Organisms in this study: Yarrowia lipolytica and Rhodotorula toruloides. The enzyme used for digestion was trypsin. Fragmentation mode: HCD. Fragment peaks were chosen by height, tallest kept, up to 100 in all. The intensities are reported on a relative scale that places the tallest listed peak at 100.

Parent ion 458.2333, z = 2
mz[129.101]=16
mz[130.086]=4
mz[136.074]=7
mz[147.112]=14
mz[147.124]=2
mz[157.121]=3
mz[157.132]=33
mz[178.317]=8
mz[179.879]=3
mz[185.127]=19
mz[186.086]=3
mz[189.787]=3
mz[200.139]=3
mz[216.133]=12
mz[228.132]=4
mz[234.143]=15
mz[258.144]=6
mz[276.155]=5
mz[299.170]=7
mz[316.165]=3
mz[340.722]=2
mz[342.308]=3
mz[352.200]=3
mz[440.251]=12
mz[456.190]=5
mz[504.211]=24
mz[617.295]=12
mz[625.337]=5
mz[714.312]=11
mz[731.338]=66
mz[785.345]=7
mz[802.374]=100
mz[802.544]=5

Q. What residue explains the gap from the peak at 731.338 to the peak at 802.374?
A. Difference 71.036, in line with alanine (A) (residue mass 71.037).

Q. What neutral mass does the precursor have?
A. The m/z less the proton mass (1.00728), all multiplied by 2, is 914.452 Da.

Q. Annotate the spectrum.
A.
147.112: y1
276.155: y2
504.211: y3
617.295: y4
731.338: y5
802.374: y6
185.127: b2
299.170: b3
129.101: y1-H2O
130.086: y1-NH3
258.144: y2-H2O
714.312: y5-NH3
785.345: y6-NH3
157.132: a2
186.086: int(AN)
200.139: int(NL-CO)
228.132: int(NL)
456.190: int(NLC[Nethylmaleimide])

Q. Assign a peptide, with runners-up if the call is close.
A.
* IANLC[Nethylmaleimide]EK (0.99)

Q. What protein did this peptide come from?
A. Clathrin heavy chain (FGENESH: predicted gene_5.177, A0A0K3CHW1, Rhodotorula toruloides), residues 626 to 632; number of other genes with the same peptide: 2.